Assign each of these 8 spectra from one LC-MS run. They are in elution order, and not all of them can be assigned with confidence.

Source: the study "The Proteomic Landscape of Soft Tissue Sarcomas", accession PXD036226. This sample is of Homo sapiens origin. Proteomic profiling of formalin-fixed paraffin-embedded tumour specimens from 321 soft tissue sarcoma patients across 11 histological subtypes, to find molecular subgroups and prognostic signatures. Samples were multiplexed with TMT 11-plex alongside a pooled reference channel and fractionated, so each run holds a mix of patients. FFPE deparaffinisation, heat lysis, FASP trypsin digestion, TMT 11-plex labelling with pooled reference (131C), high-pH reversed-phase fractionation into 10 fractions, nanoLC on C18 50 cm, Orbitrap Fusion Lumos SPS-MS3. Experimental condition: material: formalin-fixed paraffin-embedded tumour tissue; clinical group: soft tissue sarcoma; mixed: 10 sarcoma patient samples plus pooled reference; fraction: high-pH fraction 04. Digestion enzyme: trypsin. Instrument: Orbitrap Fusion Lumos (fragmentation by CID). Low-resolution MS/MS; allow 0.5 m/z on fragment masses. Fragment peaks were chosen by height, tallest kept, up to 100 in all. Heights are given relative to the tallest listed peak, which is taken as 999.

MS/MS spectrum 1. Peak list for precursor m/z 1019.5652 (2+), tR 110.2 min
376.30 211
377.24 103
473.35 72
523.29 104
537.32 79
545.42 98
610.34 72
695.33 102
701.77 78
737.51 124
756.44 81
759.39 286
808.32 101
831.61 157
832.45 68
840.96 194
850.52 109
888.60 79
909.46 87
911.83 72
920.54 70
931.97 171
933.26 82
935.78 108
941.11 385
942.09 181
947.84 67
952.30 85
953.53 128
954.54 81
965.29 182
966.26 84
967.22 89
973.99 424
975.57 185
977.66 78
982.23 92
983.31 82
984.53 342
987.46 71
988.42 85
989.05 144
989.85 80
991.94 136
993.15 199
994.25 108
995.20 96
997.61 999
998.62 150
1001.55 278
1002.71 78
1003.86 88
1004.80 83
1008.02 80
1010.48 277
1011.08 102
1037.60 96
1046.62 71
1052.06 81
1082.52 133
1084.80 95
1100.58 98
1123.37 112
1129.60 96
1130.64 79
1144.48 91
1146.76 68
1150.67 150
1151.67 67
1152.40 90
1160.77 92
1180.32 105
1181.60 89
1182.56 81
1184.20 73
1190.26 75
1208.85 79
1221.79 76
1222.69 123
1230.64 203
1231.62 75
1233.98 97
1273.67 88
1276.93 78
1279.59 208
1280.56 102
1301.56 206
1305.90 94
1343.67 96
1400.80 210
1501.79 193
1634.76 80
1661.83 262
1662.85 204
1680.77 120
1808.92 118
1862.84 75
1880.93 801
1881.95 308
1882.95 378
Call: (+229.16)-FC(+57.02)TGLTQIETLFK(+229.16) and a sodium ion in place of a proton (+21.982 Da), position not fixed by the fragments
Estimated confidence: 0.90
Next best: none
Annotation: 376.30 (y1), 377.24 (b1), 523.29 (y2), 537.32 (b2), 610.34 (a3), 695.33 (b4), 737.51 (y4), 808.32 (b5), 831.61 (y12++), 888.60 (y5), 909.46 (b6), 984.53 (y6-NH3), 1001.55 (y6), 1002.71 (y6 13C), 1010.48 (p-H2O++), 1037.60 (b7), 1129.60 (y7), 1130.64 (y7 13C), 1150.67 (b8), 1151.67 (b8 13C), 1230.64 (y8), 1231.62 (y8 13C), 1301.56 (b9), 1343.67 (y9), 1400.80 (y10), 1501.79 (y11), 1661.83 (y12)

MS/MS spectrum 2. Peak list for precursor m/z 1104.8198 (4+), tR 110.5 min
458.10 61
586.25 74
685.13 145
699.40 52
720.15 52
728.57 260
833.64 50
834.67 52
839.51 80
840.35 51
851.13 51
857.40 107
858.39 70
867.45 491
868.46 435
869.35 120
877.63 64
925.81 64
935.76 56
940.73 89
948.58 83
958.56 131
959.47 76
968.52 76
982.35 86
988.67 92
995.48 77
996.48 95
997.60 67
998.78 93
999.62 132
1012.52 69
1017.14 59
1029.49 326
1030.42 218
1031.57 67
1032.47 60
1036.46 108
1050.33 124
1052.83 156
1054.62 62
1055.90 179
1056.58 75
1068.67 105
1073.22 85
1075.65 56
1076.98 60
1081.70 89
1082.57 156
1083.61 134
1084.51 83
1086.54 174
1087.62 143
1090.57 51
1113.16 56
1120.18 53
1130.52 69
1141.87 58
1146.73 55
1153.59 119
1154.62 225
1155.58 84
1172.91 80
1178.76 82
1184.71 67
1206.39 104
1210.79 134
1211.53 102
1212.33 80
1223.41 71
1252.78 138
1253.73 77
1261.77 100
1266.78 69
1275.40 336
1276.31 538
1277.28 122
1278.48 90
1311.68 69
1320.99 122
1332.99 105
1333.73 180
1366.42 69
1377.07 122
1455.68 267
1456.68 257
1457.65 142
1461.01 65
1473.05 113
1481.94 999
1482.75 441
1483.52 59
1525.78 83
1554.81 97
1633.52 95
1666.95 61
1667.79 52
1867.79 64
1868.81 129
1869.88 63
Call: (+229.16)-YTLSYTAGPQ(+0.98)GSPLSDPDVQITGNNIMLVASQPALQGPER
Estimated confidence: 0.15
Next best: (+229.16)-YTLSYTAGPQGSPLSDPDVQITGNN(+0.98)IMLVASQPALQGPER, probability 0.15; (+229.16)-YTLSYTAGPQGSPLSDPDVQITGN(+0.98)NIMLVASQPALQGPER, probability 0.15; (+229.16)-YTLSYTAGPQGSPLSDPDVQITGNNIMLVASQ(+0.98)PALQGPER, probability 0.10
These differ only in where the modification sits.
Annotation, assuming the first: 458.10 (y4), 586.25 (y5), 699.40 (y6), 839.51 (b5-H2O), 840.35 (b5-H2O 13C), 857.40 (b5), 858.39 (b5 13C), 867.45 (y8), 958.56 (b6), 959.47 (b6 13C), 995.48 (y9), 998.78 (y19++), 1029.49 (b7), 1030.42 (b7 13C), 1082.57 (y10), 1083.61 (y10 13C), 1086.54 (b8), 1087.62 (b8 13C), 1153.59 (y11), 1154.62 (b20++), 1211.53 (b21++), 1252.78 (y12 or b22-H2O++), 1261.77 (b22++), 1525.78 (a13), 1666.95 (b14), 1868.81 (b16), 1869.88 (b16 13C)

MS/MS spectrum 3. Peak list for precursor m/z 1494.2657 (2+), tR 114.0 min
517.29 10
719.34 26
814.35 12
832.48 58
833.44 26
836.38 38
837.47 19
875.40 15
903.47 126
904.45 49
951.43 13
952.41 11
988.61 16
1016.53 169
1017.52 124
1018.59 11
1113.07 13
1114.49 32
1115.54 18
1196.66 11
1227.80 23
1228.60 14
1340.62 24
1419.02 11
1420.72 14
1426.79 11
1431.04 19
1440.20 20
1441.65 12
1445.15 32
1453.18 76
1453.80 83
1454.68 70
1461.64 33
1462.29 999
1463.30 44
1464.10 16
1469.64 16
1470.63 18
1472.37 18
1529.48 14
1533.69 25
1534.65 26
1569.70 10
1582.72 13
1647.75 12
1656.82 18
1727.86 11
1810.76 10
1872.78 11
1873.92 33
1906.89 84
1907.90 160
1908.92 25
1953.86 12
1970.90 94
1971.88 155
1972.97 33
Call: (+229.16)-GTETTLALPM(+15.99)ASDLLLYDVTENSMR as its M+1 isotope
Estimated confidence: 0.85
Next best: (+229.16)-GTETTLALP(+15.99)MASDLLLYDVTENSMR as its M+1 isotope, probability 0.10
These differ only in where the modification sits.
Theoretical neutral mass: 2985.4878 Da; Matched intensity: 34%; Residues whose order the peaks leave open: G1-E3, T4-L6, M10-D13, V19-R25
Annotation, assuming the first: 517.29 (b3), 832.48 (b6), 833.44 (b6 13C), 836.38 (y7), 837.47 (y7 13C), 903.47 (b7), 904.45 (b7 13C), 951.43 (y8), 1016.53 (b8), 1017.52 (b8 13C), 1114.49 (y9), 1115.54 (y9 13C), 1340.62 (y11), 1453.80 (y12), 1454.68 (y12 13C), 1533.69 (b13), 1534.65 (b13 13C), 1873.92 (y16), 1970.90 (y17)

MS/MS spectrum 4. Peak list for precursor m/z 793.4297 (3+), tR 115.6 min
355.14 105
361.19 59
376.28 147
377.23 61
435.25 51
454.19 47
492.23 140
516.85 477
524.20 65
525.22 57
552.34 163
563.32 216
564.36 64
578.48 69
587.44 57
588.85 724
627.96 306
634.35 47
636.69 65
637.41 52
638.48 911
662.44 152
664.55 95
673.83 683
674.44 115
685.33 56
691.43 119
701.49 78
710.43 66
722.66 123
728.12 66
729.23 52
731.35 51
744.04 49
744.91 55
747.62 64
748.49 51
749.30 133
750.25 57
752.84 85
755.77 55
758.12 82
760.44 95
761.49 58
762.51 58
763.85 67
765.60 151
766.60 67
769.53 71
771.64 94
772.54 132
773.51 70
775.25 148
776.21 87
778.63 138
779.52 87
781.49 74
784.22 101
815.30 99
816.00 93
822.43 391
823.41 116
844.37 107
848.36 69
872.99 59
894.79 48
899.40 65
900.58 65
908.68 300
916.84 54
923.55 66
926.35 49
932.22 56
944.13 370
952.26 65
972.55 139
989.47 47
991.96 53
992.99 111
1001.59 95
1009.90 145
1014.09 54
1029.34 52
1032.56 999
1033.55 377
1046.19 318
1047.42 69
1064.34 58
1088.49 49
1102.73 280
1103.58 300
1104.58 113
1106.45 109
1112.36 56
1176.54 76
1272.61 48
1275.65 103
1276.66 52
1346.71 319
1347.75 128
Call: (+229.16)-LGYVC(+57.02)PQEVAPMLQQFIR
Estimated confidence: 0.99
Next best: none
Theoretical neutral mass: 2377.2489 Da; Error: +7.7 ppm; Matched intensity: 56%; Residues whose order the peaks leave open: L1-V4, P6-E8, M12-L13
Annotation: 435.25 (y3), 516.85 (y8++), 552.34 (y9++), 563.32 (y4 or b3), 588.85 (b8++), 638.48 (b9++), 662.44 (b4), 673.83 (b10++), 691.43 (y5), 722.66 (b11++), 822.43 (b5), 823.41 (b5 13C), 844.37 (b13++), 908.68 (y15++ or b14++), 972.55 (b15++), 1032.56 (y8), 1033.55 (y8 13C), 1046.19 (b16++), 1102.73 (b17++), 1103.58 (y9), 1104.58 (y9 13C), 1176.54 (b8), 1275.65 (b9), 1276.66 (b9 13C), 1346.71 (b10), 1347.75 (b10 13C)

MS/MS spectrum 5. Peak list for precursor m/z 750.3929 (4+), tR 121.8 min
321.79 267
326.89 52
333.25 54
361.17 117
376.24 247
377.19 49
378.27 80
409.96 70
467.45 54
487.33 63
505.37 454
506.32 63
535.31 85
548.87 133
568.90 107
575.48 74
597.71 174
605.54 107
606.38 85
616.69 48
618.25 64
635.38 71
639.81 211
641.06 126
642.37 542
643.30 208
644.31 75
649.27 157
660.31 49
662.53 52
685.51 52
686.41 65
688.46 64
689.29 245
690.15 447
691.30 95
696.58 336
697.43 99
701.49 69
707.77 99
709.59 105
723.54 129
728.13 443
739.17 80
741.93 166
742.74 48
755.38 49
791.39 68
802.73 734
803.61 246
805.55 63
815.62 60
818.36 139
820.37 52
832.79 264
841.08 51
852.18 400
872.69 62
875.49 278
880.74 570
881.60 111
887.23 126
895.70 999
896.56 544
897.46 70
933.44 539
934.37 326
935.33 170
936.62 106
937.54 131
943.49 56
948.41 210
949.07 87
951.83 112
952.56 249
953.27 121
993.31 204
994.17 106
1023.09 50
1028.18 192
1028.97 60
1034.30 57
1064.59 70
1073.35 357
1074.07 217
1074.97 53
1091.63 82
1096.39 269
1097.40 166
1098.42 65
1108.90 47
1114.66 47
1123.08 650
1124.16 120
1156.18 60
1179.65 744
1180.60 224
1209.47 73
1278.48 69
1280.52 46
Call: unassigned

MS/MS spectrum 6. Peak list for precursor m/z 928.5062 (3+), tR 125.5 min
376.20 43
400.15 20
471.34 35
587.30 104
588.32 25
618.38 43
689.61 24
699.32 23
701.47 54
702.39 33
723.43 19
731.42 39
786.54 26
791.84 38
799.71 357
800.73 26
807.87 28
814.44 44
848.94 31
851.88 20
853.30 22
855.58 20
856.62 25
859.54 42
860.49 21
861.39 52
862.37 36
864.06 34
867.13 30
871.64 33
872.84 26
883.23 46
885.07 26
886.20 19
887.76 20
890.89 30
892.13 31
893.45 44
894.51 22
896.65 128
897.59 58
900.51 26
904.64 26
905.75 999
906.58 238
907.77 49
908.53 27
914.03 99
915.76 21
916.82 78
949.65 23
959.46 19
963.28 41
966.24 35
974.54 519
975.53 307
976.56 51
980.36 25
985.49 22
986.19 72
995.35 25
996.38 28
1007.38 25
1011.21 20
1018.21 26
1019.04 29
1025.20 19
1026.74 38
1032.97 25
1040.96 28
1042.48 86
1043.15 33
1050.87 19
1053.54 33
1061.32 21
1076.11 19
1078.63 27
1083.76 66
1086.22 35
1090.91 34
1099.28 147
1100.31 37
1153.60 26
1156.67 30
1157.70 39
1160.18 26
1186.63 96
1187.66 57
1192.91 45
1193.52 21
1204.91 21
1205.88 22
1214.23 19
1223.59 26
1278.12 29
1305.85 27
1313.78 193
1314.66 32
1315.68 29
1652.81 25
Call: (+229.16)-GLAFIQDPDGYWIEILNPNK(+229.16) plus a sodium ion in place of a proton (+21.982 Da), site not determined
Estimated confidence: 0.90
Next best: none
Annotation: 376.20 (y1), 471.34 (b3), 587.30 (y3), 588.32 (y3 13C), 618.38 (b4), 701.47 (y4), 731.42 (b5), 799.71 (y11++), 814.44 (y5), 859.54 (b6), 860.49 (b6 13C), 896.65 (y13-H2O++), 905.75 (y13++), 974.54 (b7), 975.53 (b7 13C), 985.49 (b15++), 1042.48 (b16++), 1053.54 (b8-H2O), 1078.63 (y7), 1099.28 (b17++), 1186.63 (b9), 1187.66 (b9 13C)

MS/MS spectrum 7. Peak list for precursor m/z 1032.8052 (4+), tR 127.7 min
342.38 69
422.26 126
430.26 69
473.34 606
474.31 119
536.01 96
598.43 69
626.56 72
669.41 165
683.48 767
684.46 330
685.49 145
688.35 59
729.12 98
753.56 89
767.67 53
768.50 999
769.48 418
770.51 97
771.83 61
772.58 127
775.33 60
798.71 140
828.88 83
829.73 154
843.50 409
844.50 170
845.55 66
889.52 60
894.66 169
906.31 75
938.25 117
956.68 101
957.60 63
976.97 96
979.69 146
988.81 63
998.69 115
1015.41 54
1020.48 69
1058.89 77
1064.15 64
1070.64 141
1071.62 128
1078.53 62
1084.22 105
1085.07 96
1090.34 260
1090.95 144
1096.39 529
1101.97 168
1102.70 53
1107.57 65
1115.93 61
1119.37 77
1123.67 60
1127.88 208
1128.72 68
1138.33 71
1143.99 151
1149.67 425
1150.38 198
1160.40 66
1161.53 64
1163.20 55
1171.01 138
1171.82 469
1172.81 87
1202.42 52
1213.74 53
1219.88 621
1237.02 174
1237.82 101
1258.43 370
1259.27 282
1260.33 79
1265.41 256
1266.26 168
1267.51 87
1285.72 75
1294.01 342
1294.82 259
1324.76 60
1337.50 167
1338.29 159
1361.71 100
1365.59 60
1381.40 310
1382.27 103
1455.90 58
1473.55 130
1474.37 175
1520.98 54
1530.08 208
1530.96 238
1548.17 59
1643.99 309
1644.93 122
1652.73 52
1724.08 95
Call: (+229.16)-TVPAAVPGIC(+57.02)FLSGGMSEEDATLNLNAINLC(+57.02)PLPK(+229.16)
Estimated confidence: 0.99
Next best: none
Theoretical neutral mass: 4127.1511 Da; Error: +9.8 ppm; Matched intensity: 45%; Residues whose order the peaks leave open: T1-V2, P3-A4, P7-L12, D20-L23, N24-A27, P32-L33, P34-K35
Annotation: 342.38 (y4++), 422.26 (y5++), 430.26 (b2), 473.34 (y2), 474.31 (y2 13C), 536.01 (y7++), 598.43 (b4), 669.41 (b5), 683.48 (y4), 684.46 (y4 13C), 768.50 (b6), 769.48 (b6 13C), 798.71 (y12++), 843.50 (y5), 844.50 (y5 13C), 894.66 (b16++ or a8), 938.25 (b17++), 956.68 (y6), 957.60 (y6 13C), 998.69 (y16++), 1070.64 (y7), 1127.88 (y18++), 1171.01 (y19++), 1237.02 (y20++), 1258.43 (b23-H2O++), 1265.41 (y21++), 1294.01 (y22++), 1337.50 (y23++), 1455.90 (b12), 1473.55 (b27++), 1520.98 (b28-H2O++), 1530.08 (b28++)

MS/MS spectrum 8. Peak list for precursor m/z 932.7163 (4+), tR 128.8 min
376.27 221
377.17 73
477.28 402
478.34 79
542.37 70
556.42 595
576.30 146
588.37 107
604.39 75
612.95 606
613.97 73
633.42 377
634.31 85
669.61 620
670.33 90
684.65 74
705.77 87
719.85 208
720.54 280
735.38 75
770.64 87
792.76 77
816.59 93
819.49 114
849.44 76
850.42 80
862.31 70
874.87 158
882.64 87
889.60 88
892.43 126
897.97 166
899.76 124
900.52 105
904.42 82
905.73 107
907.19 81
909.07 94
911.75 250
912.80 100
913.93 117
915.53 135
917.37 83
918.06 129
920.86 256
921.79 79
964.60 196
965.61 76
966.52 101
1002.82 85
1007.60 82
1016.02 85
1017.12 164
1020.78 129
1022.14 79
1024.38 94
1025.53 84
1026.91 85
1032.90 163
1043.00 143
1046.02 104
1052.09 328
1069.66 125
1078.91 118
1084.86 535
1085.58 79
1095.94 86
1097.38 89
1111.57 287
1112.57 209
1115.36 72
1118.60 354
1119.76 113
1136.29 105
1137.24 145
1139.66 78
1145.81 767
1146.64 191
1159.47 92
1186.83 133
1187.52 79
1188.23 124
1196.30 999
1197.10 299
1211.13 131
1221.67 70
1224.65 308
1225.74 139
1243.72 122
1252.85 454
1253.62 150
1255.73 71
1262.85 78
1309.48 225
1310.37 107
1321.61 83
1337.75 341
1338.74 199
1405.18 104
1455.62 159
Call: (+229.16)-SGTIFDNFLITNDEAYAEEFGN(+0.98)ETWGVTK(+229.16)
Estimated confidence: 0.75
Next best: (+229.16)-SGTIFDNFLITN(+0.98)DEAYAEEFGNETWGVTK(+229.16), probability 0.15
These differ only in where the modification sits.
Annotation, assuming the first: 376.27 (y1), 377.17 (y1 13C), 477.28 (y2), 478.34 (y2 13C), 556.42 (b8++), 576.30 (y3), 588.37 (b4), 612.95 (b9++), 633.42 (y4), 634.31 (y4 13C), 669.61 (b10++), 735.38 (b5), 819.49 (y5), 849.44 (y13++), 850.42 (b6), 964.60 (b7), 965.61 (b7 13C), 966.52 (y15++), 1016.02 (b16++), 1022.14 (y16-H2O++), 1111.57 (b8), 1112.57 (b8 13C), 1145.81 (y18++), 1196.30 (y19++), 1221.67 (y9), 1224.65 (b9), 1225.74 (b9 13C), 1252.85 (y20++), 1309.48 (y21++), 1337.75 (b10), 1338.74 (b10 13C), 1455.62 (b24++)